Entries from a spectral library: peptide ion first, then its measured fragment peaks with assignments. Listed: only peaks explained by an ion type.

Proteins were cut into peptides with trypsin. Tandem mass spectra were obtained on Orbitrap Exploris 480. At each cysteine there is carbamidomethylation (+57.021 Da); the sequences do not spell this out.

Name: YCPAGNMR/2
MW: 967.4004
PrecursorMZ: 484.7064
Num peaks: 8
133.043 13 Imm-C(cam)
136.075 60 Imm-Y
175.118 17 y1
323.162 15 y6(2+)
324.101 7 b2
477.218 7 y4
548.260 6 y5
645.312 100 y6
Conf.: 95%

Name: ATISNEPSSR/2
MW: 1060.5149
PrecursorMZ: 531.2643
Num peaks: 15
145.097 11 a2
155.082 3 b2-H2O
173.092 17 b2
173.128 4 internal-IS-CO
175.119 7 y1
201.124 4 internal-IS
268.166 14 b3-H2O
349.185 2 y3
429.206 3 y4-NH3
445.222 3 y8(2+)
446.235 34 y4
557.272 5 y5-H2O
689.320 25 y6
776.353 100 y7
889.437 35 y8
Conf.: 99%